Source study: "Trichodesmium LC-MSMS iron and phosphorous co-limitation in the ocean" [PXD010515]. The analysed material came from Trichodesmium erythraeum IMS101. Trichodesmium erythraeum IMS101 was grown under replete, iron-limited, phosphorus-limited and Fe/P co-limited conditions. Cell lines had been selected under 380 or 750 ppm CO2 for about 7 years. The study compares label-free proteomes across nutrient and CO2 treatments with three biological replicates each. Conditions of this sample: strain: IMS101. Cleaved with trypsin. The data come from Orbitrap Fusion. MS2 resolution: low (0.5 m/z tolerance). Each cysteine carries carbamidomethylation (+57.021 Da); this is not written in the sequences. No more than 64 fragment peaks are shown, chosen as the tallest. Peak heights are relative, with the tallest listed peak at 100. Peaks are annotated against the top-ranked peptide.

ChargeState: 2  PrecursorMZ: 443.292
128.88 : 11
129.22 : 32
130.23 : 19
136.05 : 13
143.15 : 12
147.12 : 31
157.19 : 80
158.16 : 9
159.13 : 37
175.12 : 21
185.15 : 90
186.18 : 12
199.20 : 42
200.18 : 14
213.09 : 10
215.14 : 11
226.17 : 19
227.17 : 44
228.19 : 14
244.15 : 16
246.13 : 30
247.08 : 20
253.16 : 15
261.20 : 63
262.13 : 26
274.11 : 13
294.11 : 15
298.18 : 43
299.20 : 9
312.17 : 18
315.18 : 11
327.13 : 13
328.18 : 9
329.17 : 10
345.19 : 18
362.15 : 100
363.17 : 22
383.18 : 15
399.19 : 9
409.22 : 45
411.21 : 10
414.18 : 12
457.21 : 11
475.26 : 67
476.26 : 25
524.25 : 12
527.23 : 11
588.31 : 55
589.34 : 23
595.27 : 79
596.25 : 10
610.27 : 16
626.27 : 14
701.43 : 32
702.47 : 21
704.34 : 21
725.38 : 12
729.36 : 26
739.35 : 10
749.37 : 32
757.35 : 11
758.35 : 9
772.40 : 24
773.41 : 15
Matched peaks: 147.12 is y1, 157.19 is a2, 185.15 is b2, 244.15 is y2-NH3, 261.20 is y2, 298.18 is b3, 345.19 is y3-NH3, 362.15 is y3, 363.17 is y3 isotope, 411.21 is b4, 457.21 is y4-H2O, 475.26 is y4, 476.26 is y4 isotope, 588.31 is y5, 589.34 is y5 isotope, 701.43 is y6, 739.35 is b7, 772.40 is y7, 773.41 is y7 isotope
Shortlist:
  LALLITNK: almost certain
Mods: none | Theoretical neutral mass: 884.5695 Da | Protein match: Alpha-1,4 glucan phosphorylase (Tery_0218, Q119W7) | Location: 499-506 | Taxon: Trichodesmium erythraeum | Neutral mass: 884.569 Da | Residues the ladder does not order: none